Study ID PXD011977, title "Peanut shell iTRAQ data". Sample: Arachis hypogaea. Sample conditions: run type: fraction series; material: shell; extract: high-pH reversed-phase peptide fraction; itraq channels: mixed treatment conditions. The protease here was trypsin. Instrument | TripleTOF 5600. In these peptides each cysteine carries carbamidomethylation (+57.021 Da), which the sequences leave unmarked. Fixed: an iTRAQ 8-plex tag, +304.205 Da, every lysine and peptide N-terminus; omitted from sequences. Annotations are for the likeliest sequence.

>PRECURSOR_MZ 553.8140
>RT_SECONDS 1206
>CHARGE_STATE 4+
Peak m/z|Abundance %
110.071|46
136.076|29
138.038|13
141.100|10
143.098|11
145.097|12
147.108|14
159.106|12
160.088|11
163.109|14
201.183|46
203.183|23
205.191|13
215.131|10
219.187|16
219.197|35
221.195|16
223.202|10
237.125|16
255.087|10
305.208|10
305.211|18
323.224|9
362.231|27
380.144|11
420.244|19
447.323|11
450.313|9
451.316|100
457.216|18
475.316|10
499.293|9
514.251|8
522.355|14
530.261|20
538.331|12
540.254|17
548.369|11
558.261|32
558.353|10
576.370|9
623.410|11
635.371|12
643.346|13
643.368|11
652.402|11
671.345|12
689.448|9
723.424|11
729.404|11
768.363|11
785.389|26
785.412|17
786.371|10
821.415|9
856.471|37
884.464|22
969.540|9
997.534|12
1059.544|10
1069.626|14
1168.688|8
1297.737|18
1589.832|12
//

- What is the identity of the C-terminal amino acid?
  The residue is lysine (K).

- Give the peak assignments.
  451.316: y1 +K | 522.355: y2 +A | 623.410: y3 +T | 362.231: b1 +G | 475.316: b2 +I | 576.370: b3 +T | 689.448: b4 +I | 1069.626: b8 | 1168.688: b9 +V | 1297.737: b10 +E | 1589.832: b12 +YE | 558.353: b3-18 | 447.323: a2 | 548.369: a3 | 110.071: immonium H | 136.076: immonium Y | 305.211: tag ion

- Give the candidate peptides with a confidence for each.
  GITIATAHVEYETAK (prob. 99%)

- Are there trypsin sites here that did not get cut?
  Zero missed sites.

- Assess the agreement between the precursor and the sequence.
  Referenced to the computed m/z of 553.8163, the error is -4.1 ppm.

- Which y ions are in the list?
  y1, y2 and y3.

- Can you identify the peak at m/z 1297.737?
  Ion b10 is the peak at m/z 1297.737: the first 10 residues (GITIATAHVE), charge 1+.